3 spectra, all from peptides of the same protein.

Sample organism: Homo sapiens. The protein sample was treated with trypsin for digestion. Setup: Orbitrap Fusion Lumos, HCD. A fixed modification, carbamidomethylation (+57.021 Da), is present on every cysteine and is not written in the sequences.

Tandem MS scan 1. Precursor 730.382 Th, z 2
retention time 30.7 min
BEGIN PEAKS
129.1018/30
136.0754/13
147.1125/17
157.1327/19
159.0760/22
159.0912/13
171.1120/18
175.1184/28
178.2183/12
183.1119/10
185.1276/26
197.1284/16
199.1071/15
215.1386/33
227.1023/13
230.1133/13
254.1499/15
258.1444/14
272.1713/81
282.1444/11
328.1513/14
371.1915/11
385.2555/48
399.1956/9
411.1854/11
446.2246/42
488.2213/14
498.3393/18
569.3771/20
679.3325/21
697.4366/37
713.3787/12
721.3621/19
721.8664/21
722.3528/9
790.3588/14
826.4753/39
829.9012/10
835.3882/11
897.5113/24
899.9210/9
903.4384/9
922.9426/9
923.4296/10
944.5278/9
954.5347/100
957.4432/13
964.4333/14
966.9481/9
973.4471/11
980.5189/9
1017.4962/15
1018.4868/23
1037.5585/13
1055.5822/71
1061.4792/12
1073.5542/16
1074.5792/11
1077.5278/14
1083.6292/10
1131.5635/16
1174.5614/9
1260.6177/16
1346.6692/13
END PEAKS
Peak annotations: 175.1184 is y1 +R, 272.1713 is y2 +P, 385.2555 is y3 +L, 498.3393 is y4 +L, 569.3771 is y5 +A, 697.4366 is y6 +Q, 826.4753 is y7 +E, 897.5113 is y8 +A, 954.5347 is y9 +G, 1055.5822 is y10 +T, 1346.6692 is y13 +GSM(+15.99), 171.1120 is b2 +IG, 258.1444 is b3 +S, 488.2213 is b5-H2O, 721.8664 is precursor-NH3++, 157.1327 is int. AL-CO, 159.0760 is int. TG, 185.1276 is int. AL, 230.1133 is int. TGA
Assignment: IGSM(+15.99)TGAEQALLPR [99%]

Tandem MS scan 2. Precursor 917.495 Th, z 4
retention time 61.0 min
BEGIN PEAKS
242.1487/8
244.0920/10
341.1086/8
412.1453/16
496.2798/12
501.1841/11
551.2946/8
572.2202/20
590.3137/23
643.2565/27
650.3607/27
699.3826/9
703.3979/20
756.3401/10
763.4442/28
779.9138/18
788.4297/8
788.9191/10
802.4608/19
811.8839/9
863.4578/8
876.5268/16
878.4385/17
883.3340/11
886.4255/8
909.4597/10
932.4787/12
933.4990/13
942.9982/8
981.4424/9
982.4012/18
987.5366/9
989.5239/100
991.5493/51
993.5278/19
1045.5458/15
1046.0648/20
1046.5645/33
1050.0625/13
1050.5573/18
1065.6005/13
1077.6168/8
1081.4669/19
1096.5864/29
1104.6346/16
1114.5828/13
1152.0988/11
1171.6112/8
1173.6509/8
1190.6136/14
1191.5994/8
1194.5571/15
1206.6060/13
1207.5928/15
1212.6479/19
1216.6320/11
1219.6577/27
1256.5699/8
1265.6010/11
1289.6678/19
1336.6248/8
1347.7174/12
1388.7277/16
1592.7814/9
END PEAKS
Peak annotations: 590.3137 is y5, 703.3979 is y6 +I, 802.4608 is y7 +V, 933.4990 is y8 +M, 1190.6136 is y10 +EQ, 1289.6678 is y11 +V, 1388.7277 is y12 +V, 989.5239 is y18++, 1046.0648 is y19++ +L, 1096.5864 is y20++ +T, 551.2946 is b6, 650.3607 is b7 +V, 763.4442 is b8 +L, 876.5268 is b9 +L, 991.5493 is b10 +D, 496.2798 is b10++, 1104.6346 is b11 +L, 1219.6577 is b12 +D, 1347.7174 is b13 +Q, 788.9191 is b15++ +QT, 932.4787 is y17-NH3++, 1152.0988 is y21-NH3++, 779.9138 is b15-H2O++, 242.1487 is int. QI, 244.0920 is int. DQ, 1046.5645 is y19++ 13C
Assignment: TLAHGAVLLDLDQQTLPGVAHQVVEQMVISDQIK [99%]

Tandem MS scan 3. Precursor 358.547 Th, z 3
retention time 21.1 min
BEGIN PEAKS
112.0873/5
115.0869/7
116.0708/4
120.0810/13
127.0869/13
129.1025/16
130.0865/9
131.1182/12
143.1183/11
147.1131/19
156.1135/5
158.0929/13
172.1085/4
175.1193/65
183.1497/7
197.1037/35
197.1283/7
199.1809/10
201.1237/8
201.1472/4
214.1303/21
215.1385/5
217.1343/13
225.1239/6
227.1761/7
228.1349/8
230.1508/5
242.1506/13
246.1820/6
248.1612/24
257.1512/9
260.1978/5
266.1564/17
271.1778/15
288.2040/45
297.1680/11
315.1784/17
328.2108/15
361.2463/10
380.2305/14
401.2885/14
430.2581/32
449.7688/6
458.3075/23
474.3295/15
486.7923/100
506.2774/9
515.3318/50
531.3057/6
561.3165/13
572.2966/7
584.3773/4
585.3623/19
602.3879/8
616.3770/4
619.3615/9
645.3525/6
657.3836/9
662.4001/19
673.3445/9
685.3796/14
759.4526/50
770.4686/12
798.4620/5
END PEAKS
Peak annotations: 175.1193 is y1 +R, 288.2040 is y2 +I, 401.2885 is y3 +L, 201.1472 is y3++, 458.3075 is y4 +G, 515.3318 is y5 +G, 662.4001 is y6 +F, 759.4526 is y7 +P, 380.2305 is y7++, 486.7923 is y9++ +GR, 315.1784 is b3 +TGR, 158.0929 is b3++, 673.3445 is b7, 271.1778 is y2-NH3, 449.7688 is y8-NH3++, 297.1680 is b3-H2O, 645.3525 is a7, 199.1809 is int. LI-CO, 214.1303 is int. GR, 227.1761 is int. LI, 228.1349 is int. GGL, 112.0873 is Imm-R-NH3, 120.0810 is Imm-F
Assignment: TGRPFGGLIR [99%]

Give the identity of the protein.
Anion exchange protein 2 (SLC4A2, P04920).

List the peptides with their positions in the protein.
IGSMTGAEQALLPR (241-254), TLAHGAVLLDLDQQTLPGVAHQVVEQMVISDQIK (379-412), TGRPFGGLIR (678-687).

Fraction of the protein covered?
5% coverage, from 58 of 1241 residues.